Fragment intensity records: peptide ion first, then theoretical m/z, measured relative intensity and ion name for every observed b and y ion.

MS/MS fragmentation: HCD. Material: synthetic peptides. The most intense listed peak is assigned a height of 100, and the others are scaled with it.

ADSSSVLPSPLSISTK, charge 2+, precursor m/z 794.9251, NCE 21
147.113 1 y1
187.071 1 b2
248.160 1 y2
274.103 1 b3
335.193 5 y3
448.167 3 b5
448.277 1 y4
465.269 1 y9++
521.811 1 y10++
535.309 2 y5
547.236 17 b6
614.861 1 y12++
658.377 1 y13++
660.320 29 b7
701.893 2 y14++
745.445 3 y7
757.373 1 b8
832.477 2 y8
844.405 1 b9
929.530 100 y9
1042.614 36 y10
1054.542 1 b11
1141.683 6 y11
1228.715 3 y12
1254.658 1 b13
1315.747 1 y13
1341.690 1 b14
1402.779 1 y14
1442.737 1 b15

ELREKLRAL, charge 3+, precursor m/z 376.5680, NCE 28
132.102 11 y1
180.124 1 y3++
200.121 1 b3++
203.139 6 y2
236.666 9 y4++
243.134 1 b2
300.713 10 y5++
328.690 1 b5++
359.240 76 y3
365.235 16 y6++
385.232 2 b6++
399.235 5 b3
443.285 52 y7++
463.283 8 b7++
472.324 100 y4
498.801 49 b8++
499.827 52 y8++
528.278 5 b4
600.419 6 y5
656.373 4 b5
729.462 2 y6

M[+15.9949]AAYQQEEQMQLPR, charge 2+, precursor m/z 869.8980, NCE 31
175.119 14 y1
219.080 100 b2
272.172 81 y2
290.117 80 b3
385.256 26 y3
453.180 10 b4
513.314 12 y4
644.355 22 y5
772.413 25 y6
901.456 40 y7
1030.499 57 y8
1158.557 69 y9
1286.616 63 y10
1449.679 50 y11
1520.716 10 y12

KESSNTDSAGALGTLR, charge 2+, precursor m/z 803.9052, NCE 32
175.119 20 y1
258.145 20 b2
288.203 7 y2
345.177 15 b3
389.251 6 y3
432.209 7 b4
446.272 27 y4
546.252 7 b5
559.356 17 y5
630.393 11 y6
647.299 7 b6
687.415 48 y7
739.858 4 y15++
758.452 32 y8
762.326 25 b7
845.484 100 y9
849.358 6 b8
920.396 6 b9
960.511 62 y10
977.417 3 b10
1048.454 7 b11
1061.559 51 y11
1161.538 8 b12
1175.601 29 y12
1218.560 2 b13
1262.634 32 y13
1319.607 3 b14
1349.666 95 y14
1478.708 48 y15

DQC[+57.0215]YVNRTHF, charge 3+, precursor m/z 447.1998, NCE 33
166.086 83 y1
244.093 50 b2
280.651 5 y4++
303.145 32 y2
337.672 76 y5++
387.206 100 y6++
404.123 6 b3
404.193 9 y3
468.738 82 y7++
548.753 48 y8++
560.294 8 y4
674.337 46 y5
773.405 36 y6
936.469 8 y7

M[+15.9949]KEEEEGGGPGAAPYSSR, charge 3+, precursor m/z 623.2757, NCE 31
175.119 4 y1
276.138 3 b2
305.153 21 y5++
340.672 3 y6++
349.183 4 y3
405.180 2 b3
425.168 1 b7++
453.227 36 y9++
481.738 4 y10++
482.190 2 b9++
512.246 9 y4
530.716 3 b10++
534.223 2 b4
559.227 11 b11++
594.745 6 b12++
609.299 100 y5
630.264 2 b13++
663.265 2 b5
680.336 33 y6
751.373 12 y7
792.308 2 b6
808.395 17 y8
849.329 2 b7
905.448 12 y9
962.469 2 y10
963.372 14 b9
1117.447 2 b11
1259.521 2 b13

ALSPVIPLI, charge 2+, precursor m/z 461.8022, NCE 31
132.102 39 y1
369.213 60 b4
468.282 37 b5
678.419 100 b7

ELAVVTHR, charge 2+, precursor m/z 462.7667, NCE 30
175.119 16 y1
243.134 26 b2
256.651 7 y4++
306.185 10 y5++
312.178 10 y2
314.171 18 b3
341.703 14 y6++
398.245 5 y7++
413.226 56 y3
512.294 100 y4
611.362 50 y5
682.399 95 y6
795.484 2 y7

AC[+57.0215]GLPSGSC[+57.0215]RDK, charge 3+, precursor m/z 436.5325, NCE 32
147.113 4 y1
232.075 9 b2
289.096 7 b3
361.666 3 y6++
405.182 10 y7++
453.709 100 y8++
510.251 5 y9++
538.761 8 y10++
578.271 3 y4
618.777 3 y11++
665.304 3 y5
722.325 18 y6
809.357 33 y7
906.410 32 y8

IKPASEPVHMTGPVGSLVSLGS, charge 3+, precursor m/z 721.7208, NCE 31
163.071 24 y2
242.186 50 b2
276.155 13 y3
363.187 15 y4
462.256 4 y5
480.269 2 b9++
596.313 2 b11++
624.824 20 b12++
626.351 5 b6
673.350 4 b13++
722.884 32 b14++
751.395 27 b15++
794.911 100 b16++
822.472 3 b8
851.453 64 b17++
877.443 3 y18++
900.987 20 b18++
944.503 17 b19++
959.531 2 b9
1090.571 3 b10
1191.619 3 b11
1248.641 2 b12

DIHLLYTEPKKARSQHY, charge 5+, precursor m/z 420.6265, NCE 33
182.081 100 y1
229.118 2 b2
240.134 9 b4++
319.140 10 y2
366.177 39 b3
372.209 35 y9+++
381.188 2 y6++
428.732 2 b7++
445.236 16 y7++
448.905 13 y11+++
479.261 16 b4
503.260 17 y12+++
509.283 19 y8++
557.809 72 y9++
592.345 4 b5
622.331 4 y10++
672.855 13 y11++
690.332 1 y5
754.386 3 y12++
755.409 2 b6
761.369 5 y6
810.928 2 y13++
889.464 7 y7
1017.559 1 y8
1114.612 1 y9